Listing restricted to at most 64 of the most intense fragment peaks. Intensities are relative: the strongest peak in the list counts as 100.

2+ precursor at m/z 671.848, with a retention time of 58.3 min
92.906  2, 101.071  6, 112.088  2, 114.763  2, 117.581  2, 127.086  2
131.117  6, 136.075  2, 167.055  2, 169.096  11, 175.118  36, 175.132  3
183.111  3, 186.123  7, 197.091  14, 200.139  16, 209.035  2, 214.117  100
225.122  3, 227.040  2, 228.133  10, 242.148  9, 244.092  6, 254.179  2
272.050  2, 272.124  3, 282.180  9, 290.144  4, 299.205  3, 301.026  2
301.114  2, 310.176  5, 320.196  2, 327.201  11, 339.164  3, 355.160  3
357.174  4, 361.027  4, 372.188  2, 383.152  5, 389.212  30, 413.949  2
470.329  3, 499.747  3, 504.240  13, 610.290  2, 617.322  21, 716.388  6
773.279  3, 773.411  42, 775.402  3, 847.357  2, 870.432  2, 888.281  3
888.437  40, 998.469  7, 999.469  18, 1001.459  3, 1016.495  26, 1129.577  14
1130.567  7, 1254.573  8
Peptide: VNIQDGVLDVDR
Certainty: very high, 99%
Mods: none | Chemical formula: C56H95N17O21 | Monoisotopic mass: 1341.6888 Da | Matched intensity: 80% | Bond coverage: 10 of 11 | Source protein: YhdP central domain-containing protein (NITMOv2_3250, A0A0K2GFA7) | Protein positions: 841-852 | Taxon: Nitrospira moscoviensis | Order not shown by the fragments: V1-N2
Assigned peaks:
mz,ion
101.071,Q immonium
112.088,R-NH3 immonium
175.118,y1
186.123,a2
197.091,b2-NH3
200.139,NI-CO internal
214.117,b2
228.133,NI internal
242.148,IQ internal
244.092,QD internal
272.124,DGV internal
290.144,y2
299.205,a3
301.114,QDG internal
310.176,b3-NH3
327.201,b3
357.174,IQD internal
372.188,y3-NH3
389.212,y3
499.747,y9-H2O^2
504.240,y4
617.322,y5
716.388,y6
773.411,y7
870.432,y8-H2O
888.437,y8
999.469,y9-NH3
1016.495,y9
1129.577,y10

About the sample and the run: The sample was taken from Nitrospira moscoviensis. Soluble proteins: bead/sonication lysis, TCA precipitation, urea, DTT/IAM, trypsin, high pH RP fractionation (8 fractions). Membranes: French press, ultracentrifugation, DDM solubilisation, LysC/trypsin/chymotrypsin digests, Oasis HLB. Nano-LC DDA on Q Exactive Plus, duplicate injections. Conditions of this sample: run type: fraction series; strain: M-1; genome: NZ_CP011801.1; material: cells; medium: NOB mineral salts medium with nitrite; setting: membrane bioreactor, steady state; extract: soluble protein fraction, high pH reversed-phase fractionated; fraction: high pH fraction 2. The proteins were cleaved with trypsin.